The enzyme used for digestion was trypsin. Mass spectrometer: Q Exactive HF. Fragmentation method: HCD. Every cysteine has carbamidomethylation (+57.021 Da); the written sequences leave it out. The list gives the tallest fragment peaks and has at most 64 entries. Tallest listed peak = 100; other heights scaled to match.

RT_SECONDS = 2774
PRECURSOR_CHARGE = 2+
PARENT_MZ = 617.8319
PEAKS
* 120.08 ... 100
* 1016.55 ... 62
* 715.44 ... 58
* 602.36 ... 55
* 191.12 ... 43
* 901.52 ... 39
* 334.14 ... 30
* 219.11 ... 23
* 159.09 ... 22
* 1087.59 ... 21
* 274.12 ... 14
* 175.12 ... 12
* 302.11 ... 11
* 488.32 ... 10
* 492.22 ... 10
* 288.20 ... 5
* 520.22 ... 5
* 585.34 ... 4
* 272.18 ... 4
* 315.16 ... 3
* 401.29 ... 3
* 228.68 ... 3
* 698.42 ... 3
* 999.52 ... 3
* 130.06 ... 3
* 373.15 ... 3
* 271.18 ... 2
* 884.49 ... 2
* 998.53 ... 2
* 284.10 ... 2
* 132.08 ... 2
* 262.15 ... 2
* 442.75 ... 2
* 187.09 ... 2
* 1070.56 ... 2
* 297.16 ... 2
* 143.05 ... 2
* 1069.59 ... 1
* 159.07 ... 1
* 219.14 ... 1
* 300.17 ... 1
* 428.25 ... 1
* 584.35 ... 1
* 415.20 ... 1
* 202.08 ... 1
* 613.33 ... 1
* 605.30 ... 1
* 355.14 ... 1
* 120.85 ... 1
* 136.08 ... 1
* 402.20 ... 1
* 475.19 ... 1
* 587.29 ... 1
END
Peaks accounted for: 175.12 (y(1) +R), 288.20 (y(2) +I), 401.29 (y(3) +I), 488.32 (y(4) +S), 602.36 (y(5) +N), 715.44 (y(6) +I), 901.52 (y(7) +W), 1016.55 (y(8) +D), 1087.59 (y(9) +A), 219.11 (b(2) +FA), 334.14 (b(3) +D), 520.22 (b(4) +W), 271.18 (y(2)-NH3), 584.35 (y(5)-H2O), 585.34 (y(5)-NH3), 698.42 (y(6)-NH3), 884.49 (y(7)-NH3), 442.75 (y(7)-NH3^2+), 998.53 (y(8)-H2O), 999.52 (y(8)-NH3), 1069.59 (y(9)-H2O), 1070.56 (y(9)-NH3), 191.12 (a(2)), 492.22 (a(4)), 202.08 (internal NS), 272.18 (internal WI-CO), 274.12 (internal DW-CO), 297.16 (internal INS-H2O), 300.17 (internal WI), 302.11 (internal DW), 315.16 (internal INS), 373.15 (internal ADW), 415.20 (internal DWI), 428.25 (internal INSI), 120.08 (F immonium), 159.09 (W immonium)
Matches:
#1 FADWINSIIR | confident, 99%
Explained intensity: 95% | Cleavages seen: 9 of 9 | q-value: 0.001 | Species: Sus scrofa | Observed mass: 1233.649 Da